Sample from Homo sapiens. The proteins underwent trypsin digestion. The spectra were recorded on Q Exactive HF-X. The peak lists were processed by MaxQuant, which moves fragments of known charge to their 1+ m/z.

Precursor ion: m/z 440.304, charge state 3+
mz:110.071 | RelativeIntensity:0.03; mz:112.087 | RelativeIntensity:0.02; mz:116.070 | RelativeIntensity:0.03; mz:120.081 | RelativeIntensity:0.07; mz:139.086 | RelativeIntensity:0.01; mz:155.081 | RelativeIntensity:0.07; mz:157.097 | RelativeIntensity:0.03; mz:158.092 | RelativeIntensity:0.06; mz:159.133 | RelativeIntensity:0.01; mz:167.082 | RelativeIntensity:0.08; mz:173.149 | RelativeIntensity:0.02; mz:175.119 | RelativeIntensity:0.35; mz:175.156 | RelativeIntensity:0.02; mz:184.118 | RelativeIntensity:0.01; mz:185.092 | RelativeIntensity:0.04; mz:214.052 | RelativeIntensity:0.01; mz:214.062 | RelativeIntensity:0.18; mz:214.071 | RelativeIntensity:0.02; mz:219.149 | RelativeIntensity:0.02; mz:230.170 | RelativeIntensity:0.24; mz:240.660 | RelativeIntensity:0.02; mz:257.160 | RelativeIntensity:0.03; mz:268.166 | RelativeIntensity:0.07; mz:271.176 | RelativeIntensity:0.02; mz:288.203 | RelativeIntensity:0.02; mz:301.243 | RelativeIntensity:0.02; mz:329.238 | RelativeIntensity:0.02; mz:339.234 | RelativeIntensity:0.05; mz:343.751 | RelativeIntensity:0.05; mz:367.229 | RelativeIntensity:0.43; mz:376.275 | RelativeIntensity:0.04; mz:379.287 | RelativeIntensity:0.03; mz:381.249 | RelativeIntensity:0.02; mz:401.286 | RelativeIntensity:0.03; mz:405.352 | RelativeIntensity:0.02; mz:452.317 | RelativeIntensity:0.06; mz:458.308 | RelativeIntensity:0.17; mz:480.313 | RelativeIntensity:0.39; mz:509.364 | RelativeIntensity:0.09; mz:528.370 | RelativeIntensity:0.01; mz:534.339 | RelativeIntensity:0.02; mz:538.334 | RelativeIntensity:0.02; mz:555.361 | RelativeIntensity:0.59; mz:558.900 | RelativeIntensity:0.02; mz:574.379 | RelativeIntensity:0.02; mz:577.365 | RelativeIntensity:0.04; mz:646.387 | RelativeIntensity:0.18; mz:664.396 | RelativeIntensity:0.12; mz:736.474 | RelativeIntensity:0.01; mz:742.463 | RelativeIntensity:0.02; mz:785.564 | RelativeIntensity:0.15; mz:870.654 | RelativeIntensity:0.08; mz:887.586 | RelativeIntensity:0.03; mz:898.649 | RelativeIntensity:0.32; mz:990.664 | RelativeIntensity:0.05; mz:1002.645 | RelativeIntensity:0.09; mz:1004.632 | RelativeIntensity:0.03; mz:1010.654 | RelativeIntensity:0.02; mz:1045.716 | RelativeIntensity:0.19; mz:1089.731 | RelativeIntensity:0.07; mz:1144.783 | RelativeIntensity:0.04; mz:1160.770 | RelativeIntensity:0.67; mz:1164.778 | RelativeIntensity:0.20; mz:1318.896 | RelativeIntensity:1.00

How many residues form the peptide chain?
A total of 7 residues.

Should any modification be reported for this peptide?
Yes, this peptide has a TMT 6/10/11-plex tag on the N-terminus and a TMT 6/10/11-plex tag on K2.

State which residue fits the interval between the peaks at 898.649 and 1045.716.
The residue matching the gap of 147.067 is phenylalanine (F), residue mass 147.068.

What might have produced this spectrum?
* [TMT6plex]-VK[TMT6plex]VLFVR 98%

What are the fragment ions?
1318.896 precursor, 175.119 y1, 898.649 b4, 230.170 tag ion, 1045.716 b5, 785.564 b3, 870.654 a4, 120.081 F immonium, 158.092 y1-NH3, 990.664 y6, 343.751 b2 2+, 1144.783 b6, 257.160 y2-NH3, 329.238 b1, 112.087 R-NH3 immonium, 301.243 a1, 534.339 y4

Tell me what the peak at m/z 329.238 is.
The ion b1 gives the peak at m/z 329.238; it corresponds to the first residue (V), charge 1+.